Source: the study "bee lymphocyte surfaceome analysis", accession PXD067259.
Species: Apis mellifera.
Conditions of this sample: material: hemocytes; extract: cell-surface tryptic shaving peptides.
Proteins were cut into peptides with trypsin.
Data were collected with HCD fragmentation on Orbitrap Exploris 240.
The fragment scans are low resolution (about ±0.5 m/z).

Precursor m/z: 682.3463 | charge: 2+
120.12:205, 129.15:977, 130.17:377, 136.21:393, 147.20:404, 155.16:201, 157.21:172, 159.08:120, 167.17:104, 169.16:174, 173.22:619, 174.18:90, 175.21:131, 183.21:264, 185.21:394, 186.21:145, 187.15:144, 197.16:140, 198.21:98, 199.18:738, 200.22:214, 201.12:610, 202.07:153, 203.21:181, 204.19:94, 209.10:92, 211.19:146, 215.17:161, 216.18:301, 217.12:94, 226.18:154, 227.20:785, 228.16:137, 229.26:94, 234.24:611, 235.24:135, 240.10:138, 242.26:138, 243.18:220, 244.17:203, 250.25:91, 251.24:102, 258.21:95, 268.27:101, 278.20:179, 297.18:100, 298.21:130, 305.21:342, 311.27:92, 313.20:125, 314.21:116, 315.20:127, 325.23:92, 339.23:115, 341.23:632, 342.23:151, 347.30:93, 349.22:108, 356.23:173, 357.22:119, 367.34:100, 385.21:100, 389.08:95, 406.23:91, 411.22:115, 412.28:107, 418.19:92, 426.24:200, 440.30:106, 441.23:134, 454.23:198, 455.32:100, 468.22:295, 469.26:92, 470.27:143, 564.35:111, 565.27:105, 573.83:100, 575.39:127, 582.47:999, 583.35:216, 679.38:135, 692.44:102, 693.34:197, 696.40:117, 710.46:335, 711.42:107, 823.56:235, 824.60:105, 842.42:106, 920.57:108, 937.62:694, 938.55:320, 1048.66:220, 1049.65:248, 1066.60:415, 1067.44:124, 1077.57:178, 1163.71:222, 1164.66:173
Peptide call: LSPENLQNYASK
Chance of being right: 0.99
PTMs: none | Elemental formula: C59H94N16O21 | Calculated mass: 1362.6779 Da | Error: +0.1 ppm | Intensity explained: 41% | Bonds covered: 10 of 11 | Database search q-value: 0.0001 | Protein: Transmembrane protein 214-A (726030, A0A7M7LMR3) | Protein positions: 637-648 | Residues the ladder does not order: L1-S2
Peaks accounted for: 147.20 y1; 234.24 y2; 305.21 y3; 468.22 y4; 582.47 y5; 710.46 y6; 823.56 y7; 937.62 y8; 1066.60 y9; 1163.71 y10; 201.12 b2; 298.21 b3; 129.15 y1-H2O; 564.35 y5-H2O; 183.21 b2-H2O; 173.22 a2; 136.21 Imm-Y; 469.26 y4 M+1; 583.35 y5 M+1; 711.42 y6 M+1; 824.60 y7 M+1; 938.55 y8 M+1; 1067.44 y9 M+1; 1164.66 y10 M+1